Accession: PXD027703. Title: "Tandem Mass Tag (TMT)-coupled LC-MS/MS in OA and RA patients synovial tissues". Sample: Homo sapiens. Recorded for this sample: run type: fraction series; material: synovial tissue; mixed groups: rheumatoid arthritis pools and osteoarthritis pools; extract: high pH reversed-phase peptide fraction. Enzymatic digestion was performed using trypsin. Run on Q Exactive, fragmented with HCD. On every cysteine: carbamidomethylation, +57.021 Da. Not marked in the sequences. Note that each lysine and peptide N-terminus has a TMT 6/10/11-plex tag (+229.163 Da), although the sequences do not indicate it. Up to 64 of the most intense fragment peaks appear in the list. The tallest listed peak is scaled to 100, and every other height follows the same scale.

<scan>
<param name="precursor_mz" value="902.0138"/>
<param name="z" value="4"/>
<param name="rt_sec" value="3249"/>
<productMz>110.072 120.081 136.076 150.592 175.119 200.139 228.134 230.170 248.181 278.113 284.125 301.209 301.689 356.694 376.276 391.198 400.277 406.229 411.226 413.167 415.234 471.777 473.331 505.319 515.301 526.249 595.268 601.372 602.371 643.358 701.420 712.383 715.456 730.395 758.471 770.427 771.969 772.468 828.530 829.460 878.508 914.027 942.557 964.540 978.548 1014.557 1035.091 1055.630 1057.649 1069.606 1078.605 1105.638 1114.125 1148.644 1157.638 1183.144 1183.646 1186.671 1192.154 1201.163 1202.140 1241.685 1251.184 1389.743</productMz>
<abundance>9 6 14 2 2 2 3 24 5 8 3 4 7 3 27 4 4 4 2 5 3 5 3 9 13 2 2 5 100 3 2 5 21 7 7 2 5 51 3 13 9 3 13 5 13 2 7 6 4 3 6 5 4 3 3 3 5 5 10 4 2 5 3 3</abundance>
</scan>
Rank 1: AVDQSVLLMKPDAELSASSVYNLLPEK, 0.90
Modifications: only the fixed ones; Calculated monoisotopic mass: 3604.0042 Da; Mass error: +6.1 ppm; Share of listed intensity explained: 79%; Cleavages seen: 22 of 26; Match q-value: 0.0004; Protein match: Alpha-2-macroglobulin (A2M, P01023); Protein positions: 599-625; Organism: Homo sapiens; Residues the ladder does not order: P11-D12, Y21-L23
Peak labels: y1 376.276; y2 505.319; y3 602.371; y3++ 301.689; y4 715.456; y7 1105.638; b1 301.209; b2 400.277; b3 515.301; b4 643.358; b5 730.395; b6 829.460; b8 1055.630; b9 1186.671; b10++ 772.468; b12++ 878.508; b13++ 914.027; b14++ 978.548; b15++ 1035.091; b16++ 1078.605; b17++ 1114.125; b18++ 1157.638; b19++ 1201.163; b5-H2O 712.383; b16-H2O++ 1069.606; b18-H2O++ 1148.644; b19-H2O++ 1192.154; b20-H2O++ 1241.685; internal NL-CO 200.139; internal NL 228.134; internal YN 278.113; internal PDA 284.125; internal YNL 391.198; internal PDAE 413.167; internal PDAEL 526.249; immonium Y 136.076; whole tag 230.170